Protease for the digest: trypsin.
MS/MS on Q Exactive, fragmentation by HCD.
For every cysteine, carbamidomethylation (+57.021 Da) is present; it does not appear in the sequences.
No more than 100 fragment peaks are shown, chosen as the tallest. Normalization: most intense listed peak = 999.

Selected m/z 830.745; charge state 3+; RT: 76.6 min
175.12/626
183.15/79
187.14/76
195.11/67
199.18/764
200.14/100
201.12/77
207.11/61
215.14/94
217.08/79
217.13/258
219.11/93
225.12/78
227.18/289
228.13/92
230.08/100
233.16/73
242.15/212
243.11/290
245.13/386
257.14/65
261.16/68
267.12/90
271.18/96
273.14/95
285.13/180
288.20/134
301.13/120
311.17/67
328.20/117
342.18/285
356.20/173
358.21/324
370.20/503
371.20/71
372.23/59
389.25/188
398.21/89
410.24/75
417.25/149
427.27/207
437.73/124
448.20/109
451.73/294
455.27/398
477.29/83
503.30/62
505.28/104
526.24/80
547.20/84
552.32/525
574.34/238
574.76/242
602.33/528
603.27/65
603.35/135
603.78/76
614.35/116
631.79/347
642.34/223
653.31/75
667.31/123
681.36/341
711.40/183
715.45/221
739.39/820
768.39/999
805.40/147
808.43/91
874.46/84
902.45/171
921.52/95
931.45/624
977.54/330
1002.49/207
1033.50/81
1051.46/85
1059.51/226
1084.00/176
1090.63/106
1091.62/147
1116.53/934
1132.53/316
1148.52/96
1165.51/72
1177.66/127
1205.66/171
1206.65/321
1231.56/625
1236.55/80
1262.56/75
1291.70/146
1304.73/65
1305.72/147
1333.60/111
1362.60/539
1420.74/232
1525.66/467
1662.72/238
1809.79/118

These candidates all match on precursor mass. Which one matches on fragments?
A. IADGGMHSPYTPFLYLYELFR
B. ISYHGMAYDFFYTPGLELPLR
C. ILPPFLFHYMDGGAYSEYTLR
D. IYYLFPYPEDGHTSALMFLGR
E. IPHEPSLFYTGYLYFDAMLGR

The answer is C. How many b and y ions does each candidate match? 1 for A, 4 for B, 18 for C, 1 for D and 2 for E.

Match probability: 99%
Fragment matches: 175.12 y1, 187.14 TL-CO internal, 195.11 PP internal, 199.18 a2, 215.14 TL internal, 217.08 SE internal, 217.13 PF-CO internal, 227.18 b2, 230.08 DGG internal, 233.16 FL-CO internal, 245.13 PF internal, 257.14 FH-CO internal, 261.16 FL internal, 271.18 y2-NH3, 285.13 FH internal, 288.20 y2, 342.18 PPF internal, 358.21 PFL internal, 372.23 y3-NH3, 389.25 y3, 448.20 FHY internal, 455.27 LPPF internal, 505.28 PFLF internal, 547.20 HYMD internal, 552.32 y4, 602.33 PPFLF internal, 642.34 PFLFH internal, 681.36 y5, 739.39 PPFLFH internal, 768.39 y6, 805.40 PFLFHY internal, 931.45 y7, 1002.49 y8, 1059.51 y9, 1084.00 y18^2+, 1116.53 y10, 1132.53 y19^2+, 1231.56 y11, 1362.60 y12, 1525.66 y13, 1662.72 y14, 1809.79 y15